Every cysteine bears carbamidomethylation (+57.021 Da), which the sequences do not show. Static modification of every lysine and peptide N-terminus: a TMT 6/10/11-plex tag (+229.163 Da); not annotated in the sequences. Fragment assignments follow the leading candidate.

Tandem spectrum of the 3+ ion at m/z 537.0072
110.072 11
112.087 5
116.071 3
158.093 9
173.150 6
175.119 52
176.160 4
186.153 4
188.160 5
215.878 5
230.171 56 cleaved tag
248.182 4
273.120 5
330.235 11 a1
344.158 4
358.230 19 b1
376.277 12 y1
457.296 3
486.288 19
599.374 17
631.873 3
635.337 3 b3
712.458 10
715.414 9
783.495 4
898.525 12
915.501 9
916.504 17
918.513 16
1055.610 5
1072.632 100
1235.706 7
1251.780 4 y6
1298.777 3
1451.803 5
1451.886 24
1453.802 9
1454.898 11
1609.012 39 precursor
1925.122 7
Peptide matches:
* QYNIQKK: very likely, 90%
PTMs: only the fixed ones | Calculated mass: 1607.9968 Da | Matched intensity: 26% | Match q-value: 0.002 | Residues whose order the peaks leave open: Y2-N3, I4-K6

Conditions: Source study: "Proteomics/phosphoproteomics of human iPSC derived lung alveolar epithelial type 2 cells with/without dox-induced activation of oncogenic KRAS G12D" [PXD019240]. The sample under study is from Homo sapiens. Experimental condition: strain: iPSC line with NKX2-1 GFP and SFTPC tdTomato reporters; material: iPSC-derived alveolar epithelial type 2 cells; genotype: doxycycline-inducible KRAS G12D in AAVS1; extract: whole proteome; tmt mix: doxycycline vs vehicle. Digestion was done with trypsin. MS/MS acquired on Q Exactive HF-X. Fragments with a clear isotope pattern were recalculated as singly charged ions.